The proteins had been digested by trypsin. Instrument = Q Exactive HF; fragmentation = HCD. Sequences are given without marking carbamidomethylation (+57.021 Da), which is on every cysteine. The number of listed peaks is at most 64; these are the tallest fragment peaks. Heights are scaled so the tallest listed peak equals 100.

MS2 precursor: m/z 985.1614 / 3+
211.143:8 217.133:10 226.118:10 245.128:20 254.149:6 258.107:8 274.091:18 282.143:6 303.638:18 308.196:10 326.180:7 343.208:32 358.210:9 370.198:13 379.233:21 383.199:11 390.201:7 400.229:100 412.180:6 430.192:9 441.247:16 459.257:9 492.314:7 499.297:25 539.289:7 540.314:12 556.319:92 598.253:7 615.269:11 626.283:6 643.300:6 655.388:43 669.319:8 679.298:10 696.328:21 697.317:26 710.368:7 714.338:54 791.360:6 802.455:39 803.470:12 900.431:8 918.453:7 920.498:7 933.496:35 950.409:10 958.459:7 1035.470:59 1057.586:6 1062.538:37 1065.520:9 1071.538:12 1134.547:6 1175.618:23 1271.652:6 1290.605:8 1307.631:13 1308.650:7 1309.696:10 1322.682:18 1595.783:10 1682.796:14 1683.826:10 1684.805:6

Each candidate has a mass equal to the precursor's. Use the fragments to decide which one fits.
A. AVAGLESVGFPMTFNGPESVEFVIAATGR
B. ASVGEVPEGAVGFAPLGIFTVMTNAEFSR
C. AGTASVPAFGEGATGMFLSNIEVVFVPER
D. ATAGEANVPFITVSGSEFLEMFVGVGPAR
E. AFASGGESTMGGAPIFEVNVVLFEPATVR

D, ATAGEANVPFITVSGSEFLEMFVGVGPAR. Counting the matched b and y ions gives 0 for A, 0 for B, 0 for C, 18 for D and 0 for E.

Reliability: 99%
Fragment matches: {"217.133": "int. PF-CO", "226.118": "b3-H2O", "245.128": "int. PF", "254.149": "int. VGP", "258.107": "int. AGE", "326.180": "y3-NH3", "343.208": "y3", "358.210": "int. PFI", "383.199": "y4-NH3", "390.201": "int. EFL", "400.229": "y4", "412.180": "b5-H2O", "430.192": "b5", "459.257": "int. PFIT", "499.297": "y5", "539.289": "y6-NH3", "556.319": "y6", "615.269": "b7", "655.388": "y7", "696.328": "b8-H2O", "697.317": "b8-NH3", "714.338": "b8", "802.455": "y8", "933.496": "y9", "958.459": "b10", "1062.538": "y10", "1071.538": "b11", "1175.618": "y11", "1271.652": "b13", "1322.682": "y12", "1595.783": "y15", "1682.796": "y16"}